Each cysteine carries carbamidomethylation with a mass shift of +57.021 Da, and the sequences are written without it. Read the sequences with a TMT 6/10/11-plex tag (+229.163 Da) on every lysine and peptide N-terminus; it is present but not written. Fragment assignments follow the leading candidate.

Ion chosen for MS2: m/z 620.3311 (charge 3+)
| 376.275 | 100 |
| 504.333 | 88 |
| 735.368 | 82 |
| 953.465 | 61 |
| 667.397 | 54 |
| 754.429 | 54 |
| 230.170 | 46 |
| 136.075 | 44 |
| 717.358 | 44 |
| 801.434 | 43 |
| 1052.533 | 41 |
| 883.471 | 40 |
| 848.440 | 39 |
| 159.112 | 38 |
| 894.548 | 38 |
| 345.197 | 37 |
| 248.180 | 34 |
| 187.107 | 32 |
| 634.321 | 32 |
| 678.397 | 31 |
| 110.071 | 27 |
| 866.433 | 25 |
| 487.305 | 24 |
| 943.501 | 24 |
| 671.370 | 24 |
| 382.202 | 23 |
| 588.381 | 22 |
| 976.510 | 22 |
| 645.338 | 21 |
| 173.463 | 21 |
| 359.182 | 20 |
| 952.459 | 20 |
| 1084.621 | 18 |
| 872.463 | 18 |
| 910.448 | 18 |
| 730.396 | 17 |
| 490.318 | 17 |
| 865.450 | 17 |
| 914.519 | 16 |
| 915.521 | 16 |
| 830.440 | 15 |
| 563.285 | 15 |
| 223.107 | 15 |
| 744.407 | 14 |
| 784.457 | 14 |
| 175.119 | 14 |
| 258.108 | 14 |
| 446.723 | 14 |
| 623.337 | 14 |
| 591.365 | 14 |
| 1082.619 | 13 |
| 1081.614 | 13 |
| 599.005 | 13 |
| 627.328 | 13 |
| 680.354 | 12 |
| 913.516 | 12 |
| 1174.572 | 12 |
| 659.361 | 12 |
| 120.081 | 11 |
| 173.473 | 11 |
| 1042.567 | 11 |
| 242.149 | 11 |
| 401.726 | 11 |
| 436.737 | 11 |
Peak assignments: 136.08 (immonium Y), 230.17 (intact tag), 242.15 (int(LQ)), 258.11 (int(QE)), 376.28 (y1), 487.31 (y2-NH3), 504.33 (y2), 563.29 (b2), 634.32 (b3), 667.40 (y3), 671.37 (b4-CH4SO), 717.36 (b4-H2O), 735.37 (b4), 754.43 (y4), 784.46 (b5-CH4SO), 830.44 (b5-H2O), 883.47 (y5), 976.51 (b6), 1174.57 (b8-H2O)
Putative IDs:
1. M(+15.99)WATLQESYQK, 0.99
Mods: oxidation on M1
Matched intensity: 43%
Backbone bonds with an ion: 8 of 10
From protein: Putative thiamin pyrophosphate binding protein (CTHT_0021400, G0S3I7)
Protein's organism: Chaetomium thermophilum

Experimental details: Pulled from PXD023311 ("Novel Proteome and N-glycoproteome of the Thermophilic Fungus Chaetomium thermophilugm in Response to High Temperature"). This sample is of Thermochaetoides thermophila origin. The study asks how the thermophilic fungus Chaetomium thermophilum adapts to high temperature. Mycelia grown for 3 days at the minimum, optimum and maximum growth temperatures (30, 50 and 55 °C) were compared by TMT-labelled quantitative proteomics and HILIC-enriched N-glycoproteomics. Experimental condition: strain: CGMCC 3.17990; material: mycelium; medium: CCM medium; time: 3 days growth; temperature: 30, 50 and 55 °C mixed in one TMT set; fraction: 15. The peptides come from proteins digested with trypsin. MS instrument: Q Exactive Plus | fragmentation: HCD.